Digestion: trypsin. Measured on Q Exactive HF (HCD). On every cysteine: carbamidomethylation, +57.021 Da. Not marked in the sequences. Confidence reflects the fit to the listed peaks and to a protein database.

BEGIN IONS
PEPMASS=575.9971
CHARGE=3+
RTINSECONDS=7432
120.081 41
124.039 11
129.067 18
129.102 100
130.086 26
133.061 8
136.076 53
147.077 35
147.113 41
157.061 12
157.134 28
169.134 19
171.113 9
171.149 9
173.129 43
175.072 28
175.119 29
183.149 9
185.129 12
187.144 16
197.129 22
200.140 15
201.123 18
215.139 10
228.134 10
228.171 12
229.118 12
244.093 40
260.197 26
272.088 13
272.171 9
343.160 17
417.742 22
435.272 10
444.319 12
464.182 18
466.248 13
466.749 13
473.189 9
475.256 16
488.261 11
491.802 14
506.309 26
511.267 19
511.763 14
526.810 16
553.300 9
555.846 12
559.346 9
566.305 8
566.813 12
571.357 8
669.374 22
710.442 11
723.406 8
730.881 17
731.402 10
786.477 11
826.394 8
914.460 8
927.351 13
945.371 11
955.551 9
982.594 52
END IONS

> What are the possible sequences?
SSDQVVKPVNLDALIK
Estimated confidence: confident, 99%

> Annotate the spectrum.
{"147.113": "y1", "260.197": "y2", "187.144": "y3^2+", "444.319": "y4", "559.346": "y5", "786.477": "y7", "982.594": "y9", "491.802": "y9^2+", "555.846": "y10^2+", "175.072": "b2", "129.102": "y1-H2O", "130.086": "y1-NH3", "157.061": "b2-H2O", "272.088": "b3-H2O", "147.077": "a2", "343.160": "internal DQV"}

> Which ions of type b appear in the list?
b2.